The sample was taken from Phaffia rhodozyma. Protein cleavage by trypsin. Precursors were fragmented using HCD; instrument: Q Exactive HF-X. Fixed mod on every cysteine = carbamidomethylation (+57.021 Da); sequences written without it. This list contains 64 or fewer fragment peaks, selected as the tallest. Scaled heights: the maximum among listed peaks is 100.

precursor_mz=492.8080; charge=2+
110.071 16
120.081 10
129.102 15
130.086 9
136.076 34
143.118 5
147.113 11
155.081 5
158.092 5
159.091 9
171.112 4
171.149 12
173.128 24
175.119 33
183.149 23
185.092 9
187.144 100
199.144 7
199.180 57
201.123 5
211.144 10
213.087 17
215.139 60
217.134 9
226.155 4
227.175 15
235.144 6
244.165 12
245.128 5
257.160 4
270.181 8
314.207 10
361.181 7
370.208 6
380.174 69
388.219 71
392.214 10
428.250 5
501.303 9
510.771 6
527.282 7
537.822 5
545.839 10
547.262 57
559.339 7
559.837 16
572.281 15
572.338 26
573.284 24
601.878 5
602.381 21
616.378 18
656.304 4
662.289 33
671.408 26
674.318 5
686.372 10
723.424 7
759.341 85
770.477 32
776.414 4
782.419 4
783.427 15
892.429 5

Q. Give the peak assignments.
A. {"y1": 147.113, "y4": 388.219, "y5": 501.303, "y6": 572.338, "y7": 671.408, "y8": 770.477, "b2": 215.139, "b3": 314.207, "y1-18": 129.102, "y1-17": 130.086, "y4-18": 370.208, "a2": 187.144, "int(VVA)": 270.181}

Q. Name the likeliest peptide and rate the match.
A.
1) TLVVALPGSK | 0.99
Likely co-fragmented peptide: ILPDWADR, 2+, precursor 493.26. Ions: y1 175.119, b2 227.175, y3 361.181, y4 547.262, y5 662.289, y6 759.341